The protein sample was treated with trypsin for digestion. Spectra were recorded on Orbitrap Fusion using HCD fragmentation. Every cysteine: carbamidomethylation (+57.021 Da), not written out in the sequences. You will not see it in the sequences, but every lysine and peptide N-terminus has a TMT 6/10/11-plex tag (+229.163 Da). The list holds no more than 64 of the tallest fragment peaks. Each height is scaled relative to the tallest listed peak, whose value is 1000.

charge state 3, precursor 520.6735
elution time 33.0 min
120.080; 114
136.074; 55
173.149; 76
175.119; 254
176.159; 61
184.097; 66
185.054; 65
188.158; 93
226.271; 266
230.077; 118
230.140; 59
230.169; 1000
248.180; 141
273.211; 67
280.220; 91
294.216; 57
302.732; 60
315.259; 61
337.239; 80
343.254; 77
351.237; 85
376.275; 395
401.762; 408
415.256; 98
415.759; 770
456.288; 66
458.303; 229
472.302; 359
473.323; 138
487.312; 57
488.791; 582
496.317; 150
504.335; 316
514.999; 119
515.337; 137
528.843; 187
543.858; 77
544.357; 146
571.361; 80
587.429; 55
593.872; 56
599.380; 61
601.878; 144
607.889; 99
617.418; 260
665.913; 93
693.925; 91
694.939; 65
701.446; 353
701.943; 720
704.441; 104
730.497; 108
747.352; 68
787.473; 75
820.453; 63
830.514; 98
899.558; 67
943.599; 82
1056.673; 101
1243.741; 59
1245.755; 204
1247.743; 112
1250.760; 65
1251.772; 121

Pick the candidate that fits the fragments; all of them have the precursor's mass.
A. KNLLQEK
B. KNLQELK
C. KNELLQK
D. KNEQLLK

KNELLQK (C).

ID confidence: very strong
Ion assignments: [(230.17, "whole tag"), (415.76, "b3(2+)"), (376.28, "y1"), (472.30, "b4(2+)"), (504.34, "y2"), (617.42, "y3"), (528.84, "b5(2+)"), (515.34, "p-NH3(3+) 13C"), (515.00, "p-NH3(3+)"), (730.50, "y4"), (1056.67, "b5"), (830.51, "b3"), (351.24, "b2(2+)"), (943.60, "b4"), (294.22, "b1(2+)"), (487.31, "y2-NH3"), (587.43, "b1")]